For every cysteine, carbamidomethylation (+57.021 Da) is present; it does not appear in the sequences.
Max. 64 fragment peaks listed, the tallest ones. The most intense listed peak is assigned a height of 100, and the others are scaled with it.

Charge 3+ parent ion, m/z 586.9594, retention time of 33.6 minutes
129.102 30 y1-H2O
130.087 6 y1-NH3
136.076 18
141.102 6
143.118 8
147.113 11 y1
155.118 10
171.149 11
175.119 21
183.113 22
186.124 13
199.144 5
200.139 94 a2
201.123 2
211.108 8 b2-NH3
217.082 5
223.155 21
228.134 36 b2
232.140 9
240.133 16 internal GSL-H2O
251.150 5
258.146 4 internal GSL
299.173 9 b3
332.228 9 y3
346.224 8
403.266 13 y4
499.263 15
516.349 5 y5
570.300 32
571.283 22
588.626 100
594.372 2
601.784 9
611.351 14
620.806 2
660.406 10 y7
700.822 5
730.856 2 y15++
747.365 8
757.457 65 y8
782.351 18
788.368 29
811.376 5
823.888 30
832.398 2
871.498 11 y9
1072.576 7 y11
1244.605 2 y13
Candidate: NLASEGDSNNPGSLAGKK - confident
Modified residues: none
Molecular formula: C71H119N23O29
Calculated mass: 1757.8544 Da
Error: +1.1 ppm
Bond coverage: 11 of 17
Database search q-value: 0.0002
Residues whose order the peaks leave open: N1-L2, S4-E5, G6-D7, S8-N9, G12-S13, G16-K17

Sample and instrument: The material is from Arabidopsis thaliana. Conditions of this sample: strain: Col-0; material: roots; treatment: naphthyl acetic acid; dose: 5 µM; time: 3 days after treatment (17 days growth); medium: 0.3x Murashige and Skoog, 1% sucrose, liquid; extract: anti-GFP co-immunoprecipitation of crosslinked microsomes. Peptides were generated by digestion with trypsin. Instrument: Q Exactive.